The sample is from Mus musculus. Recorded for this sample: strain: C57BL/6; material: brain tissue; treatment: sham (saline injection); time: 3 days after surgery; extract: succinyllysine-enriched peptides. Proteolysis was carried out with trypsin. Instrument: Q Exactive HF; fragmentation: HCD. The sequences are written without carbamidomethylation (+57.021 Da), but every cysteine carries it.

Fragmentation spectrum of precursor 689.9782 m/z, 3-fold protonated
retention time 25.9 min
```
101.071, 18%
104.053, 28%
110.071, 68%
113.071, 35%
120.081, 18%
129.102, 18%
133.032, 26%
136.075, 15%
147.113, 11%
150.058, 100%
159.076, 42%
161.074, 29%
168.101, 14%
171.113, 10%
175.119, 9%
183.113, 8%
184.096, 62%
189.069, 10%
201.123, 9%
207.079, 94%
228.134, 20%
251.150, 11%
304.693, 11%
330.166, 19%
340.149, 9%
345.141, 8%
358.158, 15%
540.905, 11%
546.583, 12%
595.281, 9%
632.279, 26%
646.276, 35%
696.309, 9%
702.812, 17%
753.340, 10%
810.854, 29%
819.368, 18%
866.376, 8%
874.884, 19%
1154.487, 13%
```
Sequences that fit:
#1 K(succ)EGSSHNWQHITDQIGM - good, 90%
Elemental formula: C87H130N26O31S; Precursor error: +0.6 ppm; Intensity explained: 57%; Cleavages seen: 9 of 16; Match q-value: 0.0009; Neutral mass: 2066.913 Da; Cleavage: one end was not made by the enzyme
Peak assignments: immonium Q = 101.071 | immonium M = 104.053 | immonium H = 110.071 | y1+ = 150.058 | int(IG) = 171.113 | y2-H2O+ = 189.069 | a1+ = 201.123 | y2+ = 207.079 | int(HI) = 251.150 | a2+ = 330.166 | b2-H2O+ = 340.149 | int(TDQ) = 345.141 | b2+ = 358.158 | b10++ = 646.276 | b11++ = 702.812 | b12++ = 753.340 | b13++ = 810.854 | b14-NH3++ = 866.376 | b14++ = 874.884 | b9+ = 1154.487